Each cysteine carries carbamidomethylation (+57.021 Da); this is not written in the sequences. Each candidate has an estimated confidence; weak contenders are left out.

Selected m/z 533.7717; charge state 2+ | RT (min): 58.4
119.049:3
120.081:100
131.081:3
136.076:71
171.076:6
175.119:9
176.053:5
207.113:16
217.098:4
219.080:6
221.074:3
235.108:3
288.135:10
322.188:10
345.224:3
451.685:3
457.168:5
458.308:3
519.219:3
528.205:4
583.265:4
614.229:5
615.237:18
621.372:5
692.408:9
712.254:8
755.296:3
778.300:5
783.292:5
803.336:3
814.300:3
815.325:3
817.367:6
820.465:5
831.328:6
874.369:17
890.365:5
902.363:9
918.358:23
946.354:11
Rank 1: DMQAYIGIR
Probability: 99%
Chemical formula: C46H75N13O14S | Calculated mass: 1065.5277 Da | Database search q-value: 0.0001 | Protein match: Aminopeptidase (GQ588_09355, A0A857DKB3) | Residues: 87-95 | Measured neutral mass: 1065.529 Da
Assigned peaks: 175.119 [y1], 345.224 [y3], 458.308 [y4], 621.372 [y5], 692.408 [y6], 820.465 [y7], 219.080 [a2], 136.076 [imm. Y]

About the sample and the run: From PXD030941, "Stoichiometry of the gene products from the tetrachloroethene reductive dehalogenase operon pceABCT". organism=Dehalobacter restrictus. The sample was digested using trypsin. MS/MS on Orbitrap Exploris 480, fragmentation by HCD.